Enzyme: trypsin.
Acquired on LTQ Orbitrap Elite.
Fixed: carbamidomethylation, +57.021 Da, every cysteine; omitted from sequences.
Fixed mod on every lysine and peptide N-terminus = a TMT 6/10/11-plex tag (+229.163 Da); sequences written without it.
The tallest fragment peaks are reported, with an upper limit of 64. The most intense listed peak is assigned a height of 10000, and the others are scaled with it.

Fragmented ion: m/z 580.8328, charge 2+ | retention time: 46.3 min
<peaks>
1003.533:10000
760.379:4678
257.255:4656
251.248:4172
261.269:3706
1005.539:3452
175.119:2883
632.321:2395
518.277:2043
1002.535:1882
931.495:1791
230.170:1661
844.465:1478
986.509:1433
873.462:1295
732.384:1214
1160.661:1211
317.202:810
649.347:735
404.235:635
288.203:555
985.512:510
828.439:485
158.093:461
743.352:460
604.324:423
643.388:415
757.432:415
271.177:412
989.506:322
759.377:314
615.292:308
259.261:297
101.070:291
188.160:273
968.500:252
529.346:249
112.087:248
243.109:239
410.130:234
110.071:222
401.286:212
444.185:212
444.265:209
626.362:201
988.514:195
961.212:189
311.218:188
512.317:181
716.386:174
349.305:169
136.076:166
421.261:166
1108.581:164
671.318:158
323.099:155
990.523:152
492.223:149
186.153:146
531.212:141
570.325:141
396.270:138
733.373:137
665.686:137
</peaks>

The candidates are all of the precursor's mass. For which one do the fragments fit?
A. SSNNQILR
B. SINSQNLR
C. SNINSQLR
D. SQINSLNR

A, SSNNQILR.

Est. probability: 99%
Marked peaks:
175.119: y1
288.203: y2
401.286: y3
529.346: y4
643.388: y5
757.432: y6
844.465: y7
317.202: b1
404.235: b2
518.277: b3
632.321: b4
760.379: b5
873.462: b6
158.093: y1-NH3
271.177: y2-NH3
512.317: y4-NH3
626.362: y5-NH3
615.292: b4-NH3
743.352: b5-NH3
604.324: a4
732.384: a5
1160.661: parent
444.185: internal SNNQ
101.070: imm Q
112.087: imm R-NH3
230.170: intact tag